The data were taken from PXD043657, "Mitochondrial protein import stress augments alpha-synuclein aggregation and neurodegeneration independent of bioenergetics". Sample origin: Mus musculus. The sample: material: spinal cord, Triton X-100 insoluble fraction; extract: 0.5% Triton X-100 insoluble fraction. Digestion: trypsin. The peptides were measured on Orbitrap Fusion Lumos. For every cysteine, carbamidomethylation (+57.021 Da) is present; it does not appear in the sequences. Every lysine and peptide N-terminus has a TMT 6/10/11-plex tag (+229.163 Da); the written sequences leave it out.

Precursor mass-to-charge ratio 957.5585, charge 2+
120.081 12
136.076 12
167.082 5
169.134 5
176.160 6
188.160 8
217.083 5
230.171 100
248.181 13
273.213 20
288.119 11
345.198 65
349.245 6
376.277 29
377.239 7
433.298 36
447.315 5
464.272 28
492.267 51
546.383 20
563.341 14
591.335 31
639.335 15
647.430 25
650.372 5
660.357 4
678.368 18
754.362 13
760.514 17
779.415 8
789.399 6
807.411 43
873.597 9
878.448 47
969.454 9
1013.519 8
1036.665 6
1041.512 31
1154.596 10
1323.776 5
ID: DFVSEAYLITLGK
Reliability: low
Competing matches: DFVSEAYLLTLGK [low]
Observed mass: 1913.102 Da
Peak annotations for the first candidate: 230.17 (cleaved tag); 345.20 (b1); 492.27 (b2); 878.45 (b6); 807.41 (b5); 433.30 (y2); 1041.51 (b7); 591.34 (b3); 376.28 (y1); 464.27 (a2); 647.43 (y4); 546.38 (y3); 678.37 (b4); 760.51 (y5); 563.34 (a3); 120.08 (imm(F)); 136.08 (imm(Y)); 288.12 (internal SEA); 1154.60 (b8); 873.60 (y6); 1013.52 (a7); 779.42 (a5); 1036.67 (y7); 789.40 (b5-H2O); 217.08 (internal SE); 650.37 (a4); 1323.78 (y10); 660.36 (b4-H2O)